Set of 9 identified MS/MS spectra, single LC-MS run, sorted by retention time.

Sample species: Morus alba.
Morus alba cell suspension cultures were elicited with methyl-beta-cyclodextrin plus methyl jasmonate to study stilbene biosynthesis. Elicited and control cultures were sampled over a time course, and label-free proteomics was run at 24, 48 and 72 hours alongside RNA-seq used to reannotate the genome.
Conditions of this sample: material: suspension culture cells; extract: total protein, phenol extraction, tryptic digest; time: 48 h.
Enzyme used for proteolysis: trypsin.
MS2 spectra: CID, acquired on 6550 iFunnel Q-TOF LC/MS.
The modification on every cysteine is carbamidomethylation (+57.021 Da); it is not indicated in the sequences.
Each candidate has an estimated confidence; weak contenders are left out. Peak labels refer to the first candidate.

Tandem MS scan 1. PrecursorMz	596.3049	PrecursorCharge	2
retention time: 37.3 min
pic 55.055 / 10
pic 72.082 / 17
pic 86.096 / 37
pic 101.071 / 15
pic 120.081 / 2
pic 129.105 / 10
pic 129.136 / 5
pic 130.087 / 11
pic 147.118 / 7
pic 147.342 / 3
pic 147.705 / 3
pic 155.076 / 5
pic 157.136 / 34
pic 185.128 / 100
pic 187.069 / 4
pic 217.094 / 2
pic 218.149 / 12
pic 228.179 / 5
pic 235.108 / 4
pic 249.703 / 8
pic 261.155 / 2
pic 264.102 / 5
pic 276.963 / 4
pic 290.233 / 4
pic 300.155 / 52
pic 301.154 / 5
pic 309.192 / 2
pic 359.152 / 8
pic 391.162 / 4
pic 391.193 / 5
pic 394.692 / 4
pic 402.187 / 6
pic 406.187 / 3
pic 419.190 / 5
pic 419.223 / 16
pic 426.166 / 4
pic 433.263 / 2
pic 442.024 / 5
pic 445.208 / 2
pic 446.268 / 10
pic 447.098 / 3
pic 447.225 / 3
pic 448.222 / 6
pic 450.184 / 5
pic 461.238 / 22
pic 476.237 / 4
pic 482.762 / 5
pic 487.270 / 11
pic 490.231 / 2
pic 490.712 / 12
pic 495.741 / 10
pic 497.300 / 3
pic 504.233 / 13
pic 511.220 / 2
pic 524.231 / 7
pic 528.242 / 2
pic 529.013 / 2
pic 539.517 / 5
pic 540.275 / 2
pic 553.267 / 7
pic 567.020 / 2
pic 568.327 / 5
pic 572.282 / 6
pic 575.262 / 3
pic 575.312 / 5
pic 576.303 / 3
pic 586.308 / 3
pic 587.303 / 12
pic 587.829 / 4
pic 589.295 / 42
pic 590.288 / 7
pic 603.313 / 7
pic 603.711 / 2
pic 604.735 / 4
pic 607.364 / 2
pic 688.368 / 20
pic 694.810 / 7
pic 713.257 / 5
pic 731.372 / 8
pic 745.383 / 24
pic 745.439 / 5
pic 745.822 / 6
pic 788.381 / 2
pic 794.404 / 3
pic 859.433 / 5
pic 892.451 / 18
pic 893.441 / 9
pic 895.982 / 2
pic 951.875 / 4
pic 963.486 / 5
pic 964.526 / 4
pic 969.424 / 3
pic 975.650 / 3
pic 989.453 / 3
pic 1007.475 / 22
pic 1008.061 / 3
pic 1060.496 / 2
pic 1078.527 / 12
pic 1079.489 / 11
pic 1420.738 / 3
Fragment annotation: 218.149 -> y2; 461.238 -> y5; 589.295 -> y6; 688.368 -> y7; 745.383 -> y8; 892.451 -> y9; 1007.475 -> y10; 1078.527 -> y11; 185.128 -> b2; 300.155 -> b3; 447.225 -> b4; 603.313 -> b6; 731.372 -> b7; 788.381 -> b8; 859.433 -> b9; 130.087 -> y1-NH3; 989.453 -> y10-H2O; 1060.496 -> y11-H2O; 157.136 -> a2; 587.303 -> prec-H2O++; 187.069 -> int(AD); 391.162 -> int(ADFG); 419.190 -> int(DFGV); 72.082 -> immonium V; 86.096 -> immonium L/I; 101.071 -> immonium Q; 120.081 -> immonium F
First choice: LADFGVQGADAK
Estimated probability: 0.99
Other candidates: none found
Formula: C52H82N14O18
Intensity explained: 57%

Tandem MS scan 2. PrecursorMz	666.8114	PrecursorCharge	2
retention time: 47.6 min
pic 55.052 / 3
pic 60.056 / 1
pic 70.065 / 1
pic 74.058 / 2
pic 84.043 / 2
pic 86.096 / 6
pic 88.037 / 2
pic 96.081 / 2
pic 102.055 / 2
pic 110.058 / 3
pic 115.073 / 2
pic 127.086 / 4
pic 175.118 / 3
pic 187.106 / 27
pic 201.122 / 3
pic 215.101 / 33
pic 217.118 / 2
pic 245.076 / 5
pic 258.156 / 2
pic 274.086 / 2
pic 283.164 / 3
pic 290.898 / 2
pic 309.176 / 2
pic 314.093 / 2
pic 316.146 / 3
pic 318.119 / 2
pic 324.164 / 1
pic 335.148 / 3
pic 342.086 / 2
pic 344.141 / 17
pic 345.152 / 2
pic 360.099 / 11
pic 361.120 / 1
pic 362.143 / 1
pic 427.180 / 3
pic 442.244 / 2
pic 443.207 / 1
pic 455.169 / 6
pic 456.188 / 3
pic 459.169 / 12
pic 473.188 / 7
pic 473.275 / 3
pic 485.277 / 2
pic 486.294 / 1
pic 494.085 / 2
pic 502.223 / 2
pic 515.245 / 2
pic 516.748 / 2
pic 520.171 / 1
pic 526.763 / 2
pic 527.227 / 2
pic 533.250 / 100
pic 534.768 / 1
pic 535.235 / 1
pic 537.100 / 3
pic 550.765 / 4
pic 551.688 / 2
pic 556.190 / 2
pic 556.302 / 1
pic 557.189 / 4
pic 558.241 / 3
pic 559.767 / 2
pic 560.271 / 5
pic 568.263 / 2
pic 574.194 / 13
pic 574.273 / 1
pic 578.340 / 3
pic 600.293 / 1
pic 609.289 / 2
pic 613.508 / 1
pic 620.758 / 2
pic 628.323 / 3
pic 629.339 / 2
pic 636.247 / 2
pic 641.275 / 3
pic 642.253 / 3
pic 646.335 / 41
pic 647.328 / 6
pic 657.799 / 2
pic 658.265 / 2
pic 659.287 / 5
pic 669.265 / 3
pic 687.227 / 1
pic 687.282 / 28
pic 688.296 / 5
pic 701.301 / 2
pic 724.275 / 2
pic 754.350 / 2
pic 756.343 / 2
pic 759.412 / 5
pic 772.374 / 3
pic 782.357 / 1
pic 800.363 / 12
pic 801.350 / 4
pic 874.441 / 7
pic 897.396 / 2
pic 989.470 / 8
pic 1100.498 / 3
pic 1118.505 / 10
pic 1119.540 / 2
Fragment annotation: 175.118 -> y1; 335.148 -> y2; 533.250 -> y4; 646.335 -> y5; 759.412 -> y6; 874.441 -> y7; 989.470 -> y8; 1118.505 -> y9; 559.767 -> y9++; 609.289 -> y10++; 215.101 -> b2; 344.141 -> b3; 459.169 -> b4; 574.194 -> b5; 687.282 -> b6; 800.363 -> b7; 318.119 -> y2-NH3; 515.245 -> y4-H2O; 628.323 -> y5-H2O; 1100.498 -> y9-H2O; 600.293 -> y10-H2O++; 556.190 -> b5-H2O; 669.265 -> b6-H2O; 782.357 -> b7-H2O; 88.037 -> a1; 187.106 -> a2; 316.146 -> a3; 659.287 -> a6; 772.374 -> a7; 657.799 -> prec-H2O++; 245.076 -> int(ED); 360.099 -> int(EDD); 473.188 -> int(EDDI); 70.065 -> immonium P; 74.058 -> immonium T; 84.043 -> immonium E-H2O; 86.096 -> immonium L/I; 102.055 -> immonium E
First choice: DVEDDIIPTCR
Estimated probability: 0.99
Other candidates: none found
Formula: C54H89N15O22S
Intensity explained: 73%

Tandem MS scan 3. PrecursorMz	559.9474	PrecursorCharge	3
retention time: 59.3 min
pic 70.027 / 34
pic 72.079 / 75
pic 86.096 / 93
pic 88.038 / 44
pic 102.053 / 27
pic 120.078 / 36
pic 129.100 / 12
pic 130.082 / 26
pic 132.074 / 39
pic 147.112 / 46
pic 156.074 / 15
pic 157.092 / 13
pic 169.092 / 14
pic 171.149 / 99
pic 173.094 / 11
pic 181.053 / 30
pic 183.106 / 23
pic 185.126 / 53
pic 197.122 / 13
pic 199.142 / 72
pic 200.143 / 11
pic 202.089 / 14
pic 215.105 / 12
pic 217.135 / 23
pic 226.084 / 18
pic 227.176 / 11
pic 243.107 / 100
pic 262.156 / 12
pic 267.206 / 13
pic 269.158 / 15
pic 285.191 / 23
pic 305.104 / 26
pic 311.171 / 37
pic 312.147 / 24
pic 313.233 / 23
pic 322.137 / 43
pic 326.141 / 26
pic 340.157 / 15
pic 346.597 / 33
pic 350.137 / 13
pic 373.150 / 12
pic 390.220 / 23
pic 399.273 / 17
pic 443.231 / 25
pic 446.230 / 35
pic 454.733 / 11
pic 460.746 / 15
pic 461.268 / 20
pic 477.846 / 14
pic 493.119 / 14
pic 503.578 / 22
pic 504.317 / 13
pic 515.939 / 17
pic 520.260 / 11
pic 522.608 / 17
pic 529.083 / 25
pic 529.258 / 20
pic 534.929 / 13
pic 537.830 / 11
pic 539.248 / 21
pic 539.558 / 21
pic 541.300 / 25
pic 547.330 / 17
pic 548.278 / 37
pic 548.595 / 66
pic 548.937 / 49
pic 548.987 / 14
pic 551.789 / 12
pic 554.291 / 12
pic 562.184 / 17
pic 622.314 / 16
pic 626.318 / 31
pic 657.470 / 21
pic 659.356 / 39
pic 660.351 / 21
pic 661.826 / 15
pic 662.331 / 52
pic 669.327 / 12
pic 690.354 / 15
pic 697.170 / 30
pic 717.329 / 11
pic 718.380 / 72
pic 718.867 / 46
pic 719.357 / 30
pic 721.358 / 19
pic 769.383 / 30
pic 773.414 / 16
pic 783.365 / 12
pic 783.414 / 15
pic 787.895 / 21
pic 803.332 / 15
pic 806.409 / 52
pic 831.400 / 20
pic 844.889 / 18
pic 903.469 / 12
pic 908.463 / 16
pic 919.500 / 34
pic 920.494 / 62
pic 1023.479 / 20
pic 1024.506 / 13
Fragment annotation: 147.112 -> y1; 390.220 -> y6++; 908.463 -> y7; 454.733 -> y7++; 1023.479 -> y8; 626.318 -> y10++; 661.826 -> y11++; 718.380 -> y12++; 243.107 -> b2; 129.100 -> y1-H2O; 446.230 -> y7-NH3++; 226.084 -> b2-NH3; 539.248 -> b5-NH3; 72.079 -> immonium V; 86.096 -> immonium L/I; 88.038 -> immonium D; 102.053 -> immonium E; 120.078 -> immonium F
First choice: NQLAEVDEFEDKLK
Estimated probability: 0.98
Other candidates: none found
Formula: C73H116N18O27
Intensity explained: 26%

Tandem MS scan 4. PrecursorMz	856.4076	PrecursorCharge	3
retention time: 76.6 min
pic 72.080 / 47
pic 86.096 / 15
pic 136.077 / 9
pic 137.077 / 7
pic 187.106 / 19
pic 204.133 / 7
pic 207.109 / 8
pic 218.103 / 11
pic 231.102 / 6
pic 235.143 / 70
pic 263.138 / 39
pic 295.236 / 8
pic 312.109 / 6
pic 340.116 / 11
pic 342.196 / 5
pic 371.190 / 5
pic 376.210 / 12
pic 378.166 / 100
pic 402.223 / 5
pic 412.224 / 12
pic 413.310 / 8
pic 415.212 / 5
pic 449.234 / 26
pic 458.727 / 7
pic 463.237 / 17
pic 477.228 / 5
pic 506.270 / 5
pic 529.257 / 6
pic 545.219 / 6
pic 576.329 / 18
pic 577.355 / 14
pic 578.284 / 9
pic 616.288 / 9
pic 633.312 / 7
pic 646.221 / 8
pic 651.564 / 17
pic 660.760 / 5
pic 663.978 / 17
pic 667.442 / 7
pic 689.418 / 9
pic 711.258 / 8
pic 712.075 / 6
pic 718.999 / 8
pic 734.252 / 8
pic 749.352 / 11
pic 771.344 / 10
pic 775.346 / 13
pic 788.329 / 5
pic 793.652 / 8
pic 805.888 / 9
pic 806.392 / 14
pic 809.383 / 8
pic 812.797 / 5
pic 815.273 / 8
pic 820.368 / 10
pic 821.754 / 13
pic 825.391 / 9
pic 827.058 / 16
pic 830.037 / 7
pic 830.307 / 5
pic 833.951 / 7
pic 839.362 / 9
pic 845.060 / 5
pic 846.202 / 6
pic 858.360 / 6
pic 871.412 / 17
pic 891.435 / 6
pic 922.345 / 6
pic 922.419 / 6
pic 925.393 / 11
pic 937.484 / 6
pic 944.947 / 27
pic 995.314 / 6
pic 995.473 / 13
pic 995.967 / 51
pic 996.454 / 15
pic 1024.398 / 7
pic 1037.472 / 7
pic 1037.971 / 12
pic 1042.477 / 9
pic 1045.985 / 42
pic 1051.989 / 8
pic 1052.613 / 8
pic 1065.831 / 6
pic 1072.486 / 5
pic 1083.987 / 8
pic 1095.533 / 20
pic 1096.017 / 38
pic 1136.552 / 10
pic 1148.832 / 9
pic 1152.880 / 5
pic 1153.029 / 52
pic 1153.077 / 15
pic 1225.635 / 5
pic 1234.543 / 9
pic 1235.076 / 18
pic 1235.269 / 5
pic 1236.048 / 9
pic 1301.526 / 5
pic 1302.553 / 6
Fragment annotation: 204.133 -> y2; 576.329 -> y6; 689.418 -> y7; 805.888 -> y16++; 871.412 -> y17++; 944.947 -> y18++; 995.473 -> y19++; 1045.985 -> y20++; 1095.533 -> y21++; 1153.029 -> y22++; 263.138 -> b2; 378.166 -> b3; 477.228 -> b4; 578.284 -> b5; 1072.486 -> b9; 996.454 -> b18++; 187.106 -> y2-NH3; 1225.635 -> y13-H2O; 1037.472 -> y20-NH3++; 235.143 -> a2; 72.080 -> immonium V; 86.096 -> immonium L/I; 136.077 -> immonium Y; 806.392 -> y16++ M+1; 1037.971 -> y20-NH3++ M+1
First choice: VYDVTTFMDDHPGGDEVLLSATGK
Estimated probability: 0.90
Other candidates: none found
Formula: C112H171N27O40S
Intensity explained: 45%

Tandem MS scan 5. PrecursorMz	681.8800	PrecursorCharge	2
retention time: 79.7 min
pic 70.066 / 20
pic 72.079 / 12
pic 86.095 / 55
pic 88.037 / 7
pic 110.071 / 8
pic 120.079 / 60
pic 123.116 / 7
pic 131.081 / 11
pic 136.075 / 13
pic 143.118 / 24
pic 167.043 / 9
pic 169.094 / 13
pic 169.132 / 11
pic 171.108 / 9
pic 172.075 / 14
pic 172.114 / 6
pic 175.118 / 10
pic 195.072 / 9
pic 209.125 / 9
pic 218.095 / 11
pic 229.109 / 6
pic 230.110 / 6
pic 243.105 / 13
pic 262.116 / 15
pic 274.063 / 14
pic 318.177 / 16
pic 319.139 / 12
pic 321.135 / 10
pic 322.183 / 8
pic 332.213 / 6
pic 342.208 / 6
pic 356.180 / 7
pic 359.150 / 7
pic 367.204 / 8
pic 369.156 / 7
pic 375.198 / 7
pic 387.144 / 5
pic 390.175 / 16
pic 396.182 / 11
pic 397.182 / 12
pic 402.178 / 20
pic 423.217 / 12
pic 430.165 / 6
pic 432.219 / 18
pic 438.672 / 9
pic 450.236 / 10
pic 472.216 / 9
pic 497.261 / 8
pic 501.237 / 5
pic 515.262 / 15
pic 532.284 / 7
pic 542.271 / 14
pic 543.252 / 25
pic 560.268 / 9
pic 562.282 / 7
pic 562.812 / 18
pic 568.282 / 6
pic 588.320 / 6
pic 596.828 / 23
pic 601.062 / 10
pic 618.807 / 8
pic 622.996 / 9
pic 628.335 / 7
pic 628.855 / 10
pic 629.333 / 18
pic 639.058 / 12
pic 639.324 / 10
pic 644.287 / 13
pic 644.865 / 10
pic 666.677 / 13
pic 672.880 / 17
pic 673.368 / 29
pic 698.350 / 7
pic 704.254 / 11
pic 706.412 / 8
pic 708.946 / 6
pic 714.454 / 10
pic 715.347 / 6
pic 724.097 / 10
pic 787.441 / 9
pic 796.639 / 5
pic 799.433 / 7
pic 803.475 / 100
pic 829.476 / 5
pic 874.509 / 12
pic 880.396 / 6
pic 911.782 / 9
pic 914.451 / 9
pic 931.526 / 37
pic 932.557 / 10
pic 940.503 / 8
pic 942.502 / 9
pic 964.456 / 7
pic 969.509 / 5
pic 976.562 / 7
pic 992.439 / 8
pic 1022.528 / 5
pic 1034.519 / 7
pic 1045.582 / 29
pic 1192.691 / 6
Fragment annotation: 175.118 -> y1; 322.183 -> y2; 706.412 -> y6; 803.475 -> y7; 874.509 -> y8; 931.526 -> y9; 1045.582 -> y10; 596.828 -> y11++; 171.108 -> b2; 318.177 -> b3; 432.219 -> b4; 560.268 -> b6; 940.503 -> b10; 588.320 -> y11-NH3++; 644.865 -> y12-NH3++; 472.216 -> b5-NH3; 542.271 -> b6-H2O; 543.252 -> b6-NH3; 639.324 -> b7-H2O; 143.118 -> a2; 532.284 -> a6; 672.880 -> prec-H2O++; 673.368 -> prec-NH3++; 169.094 -> int(AP); 243.105 -> int(NGA); 262.116 -> int(FN); 319.139 -> int(FNG); 375.198 -> int(LFN); 390.175 -> int(FNGA); 70.066 -> immonium P; 72.079 -> immonium V; 86.095 -> immonium L/I; 120.079 -> immonium F
First choice: GLFNGAPAVITFR
Estimated probability: 0.99
Other candidates: none found
Formula: C64H99N17O16
Intensity explained: 53%

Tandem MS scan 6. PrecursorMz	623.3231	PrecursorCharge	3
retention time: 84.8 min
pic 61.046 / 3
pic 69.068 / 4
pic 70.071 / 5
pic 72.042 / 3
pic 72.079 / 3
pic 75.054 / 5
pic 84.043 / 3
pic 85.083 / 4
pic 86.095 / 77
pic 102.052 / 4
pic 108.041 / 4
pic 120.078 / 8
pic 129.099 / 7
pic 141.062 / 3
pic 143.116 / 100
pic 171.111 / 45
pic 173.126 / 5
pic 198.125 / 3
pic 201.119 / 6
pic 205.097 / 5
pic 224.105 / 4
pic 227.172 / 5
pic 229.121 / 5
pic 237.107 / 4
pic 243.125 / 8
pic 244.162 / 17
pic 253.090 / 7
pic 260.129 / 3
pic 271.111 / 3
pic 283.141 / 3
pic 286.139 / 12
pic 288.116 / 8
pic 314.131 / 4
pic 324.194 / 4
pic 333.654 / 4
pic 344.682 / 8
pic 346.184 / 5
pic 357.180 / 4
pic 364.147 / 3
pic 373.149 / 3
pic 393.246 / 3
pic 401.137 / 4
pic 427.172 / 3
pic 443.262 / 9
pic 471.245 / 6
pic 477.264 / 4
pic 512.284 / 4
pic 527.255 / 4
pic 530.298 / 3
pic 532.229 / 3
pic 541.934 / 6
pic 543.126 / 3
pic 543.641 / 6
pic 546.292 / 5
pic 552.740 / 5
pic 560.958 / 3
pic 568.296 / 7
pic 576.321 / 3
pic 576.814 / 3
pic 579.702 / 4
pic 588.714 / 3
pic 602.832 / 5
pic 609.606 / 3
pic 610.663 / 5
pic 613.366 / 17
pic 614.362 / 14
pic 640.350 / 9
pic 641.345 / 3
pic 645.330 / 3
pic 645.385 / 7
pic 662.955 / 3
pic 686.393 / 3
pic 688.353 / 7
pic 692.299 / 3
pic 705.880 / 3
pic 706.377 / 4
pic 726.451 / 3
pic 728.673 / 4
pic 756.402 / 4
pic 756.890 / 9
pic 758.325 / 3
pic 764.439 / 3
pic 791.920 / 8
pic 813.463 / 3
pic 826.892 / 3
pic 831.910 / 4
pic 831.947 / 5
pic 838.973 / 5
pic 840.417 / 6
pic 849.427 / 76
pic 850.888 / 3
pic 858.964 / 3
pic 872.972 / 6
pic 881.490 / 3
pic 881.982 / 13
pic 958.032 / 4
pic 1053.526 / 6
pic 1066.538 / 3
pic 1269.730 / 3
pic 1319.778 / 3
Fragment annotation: 688.353 -> y6; 344.682 -> y6++; 1053.526 -> y9; 527.255 -> y9++; 640.350 -> y11++; 705.880 -> y12++; 756.402 -> y13++; 791.920 -> y14++; 849.427 -> y15++; 171.111 -> b2; 286.139 -> b3; 357.180 -> b4; 840.417 -> y15-H2O++; 143.116 -> a2; 229.121 -> int(ID); 346.184 -> int(TMI); 86.095 -> immonium L/I; 706.377 -> y12++ M+1
First choice: GIDATMILHDLPLSEDK
Estimated probability: 0.90
Other candidates: none found
Formula: C81H134N20O28S
Intensity explained: 50%

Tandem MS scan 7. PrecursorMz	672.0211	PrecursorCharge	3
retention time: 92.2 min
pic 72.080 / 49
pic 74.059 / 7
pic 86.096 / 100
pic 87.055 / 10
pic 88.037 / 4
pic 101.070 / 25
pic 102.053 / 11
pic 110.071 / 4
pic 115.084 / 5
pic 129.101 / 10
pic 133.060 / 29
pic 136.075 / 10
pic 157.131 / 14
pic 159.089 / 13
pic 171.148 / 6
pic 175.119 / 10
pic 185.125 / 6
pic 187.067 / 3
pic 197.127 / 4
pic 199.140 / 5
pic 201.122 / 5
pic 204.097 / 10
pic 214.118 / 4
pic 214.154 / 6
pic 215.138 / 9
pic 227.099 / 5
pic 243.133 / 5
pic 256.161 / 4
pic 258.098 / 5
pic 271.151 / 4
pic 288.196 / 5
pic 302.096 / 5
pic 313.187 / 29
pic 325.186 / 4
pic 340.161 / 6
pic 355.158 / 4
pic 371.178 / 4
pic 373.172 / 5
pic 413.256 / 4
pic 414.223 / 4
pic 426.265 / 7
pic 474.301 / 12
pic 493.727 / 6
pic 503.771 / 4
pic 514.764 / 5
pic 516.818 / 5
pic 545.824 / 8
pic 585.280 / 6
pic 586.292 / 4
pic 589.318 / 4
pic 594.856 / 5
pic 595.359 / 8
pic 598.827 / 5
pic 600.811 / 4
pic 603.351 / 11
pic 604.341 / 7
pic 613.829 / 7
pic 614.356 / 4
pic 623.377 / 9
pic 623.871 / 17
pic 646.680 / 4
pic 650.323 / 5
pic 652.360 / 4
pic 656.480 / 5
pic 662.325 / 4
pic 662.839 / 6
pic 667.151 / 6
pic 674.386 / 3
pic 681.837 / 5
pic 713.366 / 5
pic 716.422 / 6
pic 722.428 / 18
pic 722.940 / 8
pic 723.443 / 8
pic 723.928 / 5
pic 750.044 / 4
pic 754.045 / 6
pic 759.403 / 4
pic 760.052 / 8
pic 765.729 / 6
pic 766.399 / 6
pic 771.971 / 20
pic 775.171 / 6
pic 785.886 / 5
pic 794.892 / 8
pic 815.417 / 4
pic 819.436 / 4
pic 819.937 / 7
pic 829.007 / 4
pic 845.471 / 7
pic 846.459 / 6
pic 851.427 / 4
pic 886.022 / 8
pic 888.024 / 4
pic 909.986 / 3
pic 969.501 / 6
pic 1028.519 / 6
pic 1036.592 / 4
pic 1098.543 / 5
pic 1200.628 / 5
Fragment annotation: 175.119 -> y1; 288.196 -> y2; 474.301 -> y4; 603.351 -> y5; 716.422 -> y6; 845.471 -> y7; 681.837 -> y12++; 794.892 -> y14++; 851.427 -> y15++; 185.125 -> b2; 313.187 -> b3; 426.265 -> b4; 652.360 -> b6; 815.417 -> b7; 1098.543 -> b10; 414.223 -> y7-H2O++; 785.886 -> y14-H2O++; 157.131 -> a2; 355.158 -> int(PDAA); 72.080 -> immonium V; 86.096 -> immonium L/I; 88.037 -> immonium D; 101.070 -> immonium Q; 102.053 -> immonium E; 136.075 -> immonium Y
First choice: ALQLPEYPDAAELESVLR
Estimated probability: 0.99
Other candidates: none found
Formula: C90H144N22O30
Intensity explained: 42%

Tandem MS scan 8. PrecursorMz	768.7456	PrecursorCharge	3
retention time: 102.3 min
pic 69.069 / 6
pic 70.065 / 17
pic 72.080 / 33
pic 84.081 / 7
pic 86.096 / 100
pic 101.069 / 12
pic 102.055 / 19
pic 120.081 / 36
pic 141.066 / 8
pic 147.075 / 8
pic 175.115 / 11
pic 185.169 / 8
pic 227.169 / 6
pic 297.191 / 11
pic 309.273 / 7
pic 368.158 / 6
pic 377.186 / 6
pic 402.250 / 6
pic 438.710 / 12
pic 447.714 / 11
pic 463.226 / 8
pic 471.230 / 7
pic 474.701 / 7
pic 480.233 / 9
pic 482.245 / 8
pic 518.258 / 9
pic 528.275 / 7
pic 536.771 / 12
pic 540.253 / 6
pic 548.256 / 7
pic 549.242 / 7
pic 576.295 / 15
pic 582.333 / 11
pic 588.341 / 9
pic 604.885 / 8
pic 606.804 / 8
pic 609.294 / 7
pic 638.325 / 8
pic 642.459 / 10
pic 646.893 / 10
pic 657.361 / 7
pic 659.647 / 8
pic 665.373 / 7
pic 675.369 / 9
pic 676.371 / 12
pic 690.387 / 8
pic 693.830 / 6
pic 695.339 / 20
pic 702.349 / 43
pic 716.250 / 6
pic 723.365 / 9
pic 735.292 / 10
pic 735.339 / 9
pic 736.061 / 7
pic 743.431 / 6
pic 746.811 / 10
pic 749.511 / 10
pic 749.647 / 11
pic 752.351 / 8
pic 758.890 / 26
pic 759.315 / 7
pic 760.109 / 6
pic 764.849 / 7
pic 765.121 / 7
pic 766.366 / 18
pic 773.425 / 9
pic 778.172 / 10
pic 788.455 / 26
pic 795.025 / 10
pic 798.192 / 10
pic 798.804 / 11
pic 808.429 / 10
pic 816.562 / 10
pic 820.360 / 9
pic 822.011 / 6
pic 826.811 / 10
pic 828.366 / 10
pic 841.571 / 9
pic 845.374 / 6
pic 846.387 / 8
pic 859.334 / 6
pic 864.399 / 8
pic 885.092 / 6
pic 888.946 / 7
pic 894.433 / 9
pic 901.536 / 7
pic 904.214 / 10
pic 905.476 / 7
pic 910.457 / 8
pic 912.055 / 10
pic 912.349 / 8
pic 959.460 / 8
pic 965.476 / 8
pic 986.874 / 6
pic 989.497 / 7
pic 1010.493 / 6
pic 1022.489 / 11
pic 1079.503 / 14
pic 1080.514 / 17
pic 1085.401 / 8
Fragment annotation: 695.339 -> y6; 766.366 -> y7; 894.433 -> y8; 447.714 -> y8++; 965.476 -> y9; 1022.489 -> y10; 1079.503 -> y11; 540.253 -> y11++; 702.349 -> y15++; 758.890 -> y16++; 808.429 -> y17++; 463.226 -> b4; 576.295 -> b5; 788.455 -> b7; 901.536 -> b8; 438.710 -> y8-H2O++; 693.830 -> y15-NH3++; 70.065 -> immonium P; 72.080 -> immonium V; 84.081 -> immonium K-NH3; 86.096 -> immonium L/I; 102.055 -> immonium E; 120.081 -> immonium F; 1080.514 -> y11 M+1
First choice: LSFDLIVLPGGLGGAQAFANSEK
Estimated probability: 0.99
Other candidates: none found
Formula: C105H166N26O32
Intensity explained: 43%

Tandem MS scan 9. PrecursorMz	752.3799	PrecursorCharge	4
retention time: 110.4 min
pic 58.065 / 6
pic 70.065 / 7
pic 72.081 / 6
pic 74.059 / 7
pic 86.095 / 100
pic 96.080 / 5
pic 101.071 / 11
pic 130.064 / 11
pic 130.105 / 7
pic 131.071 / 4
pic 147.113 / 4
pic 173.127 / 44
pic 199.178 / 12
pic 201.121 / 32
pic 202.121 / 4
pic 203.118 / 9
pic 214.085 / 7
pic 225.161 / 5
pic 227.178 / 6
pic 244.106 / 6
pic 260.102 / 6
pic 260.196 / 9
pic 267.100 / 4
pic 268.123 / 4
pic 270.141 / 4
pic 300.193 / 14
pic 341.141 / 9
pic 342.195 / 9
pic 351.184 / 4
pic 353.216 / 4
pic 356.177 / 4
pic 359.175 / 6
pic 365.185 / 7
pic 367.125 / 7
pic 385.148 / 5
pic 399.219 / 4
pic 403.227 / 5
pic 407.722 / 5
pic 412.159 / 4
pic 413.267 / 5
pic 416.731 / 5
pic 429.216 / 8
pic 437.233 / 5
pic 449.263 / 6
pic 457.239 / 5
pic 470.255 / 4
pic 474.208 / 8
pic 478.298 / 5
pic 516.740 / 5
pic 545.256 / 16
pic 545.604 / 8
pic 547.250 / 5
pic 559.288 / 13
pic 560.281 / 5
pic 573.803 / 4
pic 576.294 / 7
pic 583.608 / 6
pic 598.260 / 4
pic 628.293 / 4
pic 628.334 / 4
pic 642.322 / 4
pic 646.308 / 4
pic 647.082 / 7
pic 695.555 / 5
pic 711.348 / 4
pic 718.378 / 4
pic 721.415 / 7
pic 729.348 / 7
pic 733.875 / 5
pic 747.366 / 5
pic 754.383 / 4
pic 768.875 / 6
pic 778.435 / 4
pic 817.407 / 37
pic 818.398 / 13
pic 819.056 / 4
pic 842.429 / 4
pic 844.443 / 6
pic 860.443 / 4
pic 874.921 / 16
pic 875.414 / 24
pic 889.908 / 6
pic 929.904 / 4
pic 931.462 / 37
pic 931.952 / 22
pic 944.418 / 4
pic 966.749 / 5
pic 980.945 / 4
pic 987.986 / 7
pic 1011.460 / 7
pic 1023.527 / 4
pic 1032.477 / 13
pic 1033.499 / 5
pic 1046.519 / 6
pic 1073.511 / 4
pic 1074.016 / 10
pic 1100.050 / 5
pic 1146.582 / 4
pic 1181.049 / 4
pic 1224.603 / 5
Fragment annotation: 147.113 -> y1; 260.196 -> y2; 478.298 -> y4; 721.415 -> y6; 576.294 -> y9++; 768.875 -> y13++; 817.407 -> y14++; 874.921 -> y15++; 583.608 -> y15+++; 931.462 -> y16++; 987.986 -> y17++; 1074.016 -> y19++; 1224.603 -> y22++; 201.121 -> b2; 300.193 -> b3; 559.288 -> b5; 747.366 -> b7; 860.443 -> b8; 729.348 -> b7-H2O; 842.429 -> b8-H2O; 173.127 -> a2; 244.106 -> int(GW); 359.175 -> int(VMQ); 399.219 -> int(IGDL); 70.065 -> immonium P; 72.081 -> immonium V; 74.059 -> immonium T; 86.095 -> immonium L/I; 101.071 -> immonium Q
First choice: TVVMQSTIGDLIDPAGWAEWDKDFALK
Estimated probability: 0.99
Other candidates: none found
Formula: C137H208N32O42S
Intensity explained: 49%